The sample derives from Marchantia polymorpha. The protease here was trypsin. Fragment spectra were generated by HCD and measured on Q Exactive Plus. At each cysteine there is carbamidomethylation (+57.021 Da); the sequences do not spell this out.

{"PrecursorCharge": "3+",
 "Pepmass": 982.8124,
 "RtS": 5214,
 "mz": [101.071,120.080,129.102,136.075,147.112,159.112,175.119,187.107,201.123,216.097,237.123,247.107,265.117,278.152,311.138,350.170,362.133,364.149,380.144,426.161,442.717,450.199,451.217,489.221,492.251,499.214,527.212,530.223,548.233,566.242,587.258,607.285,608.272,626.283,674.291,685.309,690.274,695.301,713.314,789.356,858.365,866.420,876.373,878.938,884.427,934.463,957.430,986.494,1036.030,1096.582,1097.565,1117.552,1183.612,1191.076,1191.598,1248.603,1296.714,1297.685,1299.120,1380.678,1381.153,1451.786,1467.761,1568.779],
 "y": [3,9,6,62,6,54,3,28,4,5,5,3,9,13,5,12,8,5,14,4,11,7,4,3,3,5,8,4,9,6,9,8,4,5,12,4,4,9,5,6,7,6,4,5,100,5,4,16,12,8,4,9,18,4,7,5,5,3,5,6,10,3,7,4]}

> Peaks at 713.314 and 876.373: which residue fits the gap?
Gap of 163.059 observed, consistent with residue mass 163.063 for tyrosine (Y).

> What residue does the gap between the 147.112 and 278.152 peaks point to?
The interval measures 131.040 and matches methionine (M), residue mass 131.040.

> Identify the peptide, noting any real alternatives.
SVYTDFYVSQSTTGNLSLVPLSHGDMK, secure

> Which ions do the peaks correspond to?
101.071 = imm(Q), 120.080 = imm(F), 129.102 = y1-H2O, 136.075 = imm(Y), 147.112 = y1, 159.112 = a2, 187.107 = b2, 201.123 = int(LS), 216.097 = int(SQ), 237.123 = int(YT-CO), 247.107 = int(YT-H2O), 265.117 = int(YT), 278.152 = y2, 311.138 = int(FY), 350.170 = b3, 362.133 = int(YTD-H2O), 364.149 = int(TDF), 380.144 = int(YTD), 426.161 = int(DFY), 442.717 = y8^2+, 450.199 = y4, 451.217 = b4, 492.251 = y9^2+, 527.212 = int(YTDF), 548.233 = b5-H2O, 566.242 = b5, 587.258 = y5, 607.285 = int(PLSHGD), 674.291 = y6, 695.301 = b6-H2O, 713.314 = b6, 858.365 = b7-H2O, 866.420 = y8-H2O, 876.373 = b7, 878.938 = y17^2+, 884.427 = y8, 934.463 = y18-NH3^2+, 957.430 = b8-H2O, 986.494 = y19^2+, 1036.030 = y20^2+, 1096.582 = y10, 1117.552 = y21^2+, 1183.612 = y11, 1191.076 = y22^2+, 1248.603 = y23^2+, 1299.120 = y24^2+, 1467.761 = y14

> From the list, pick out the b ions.
b2, b3, b4, b5, b6 and b7.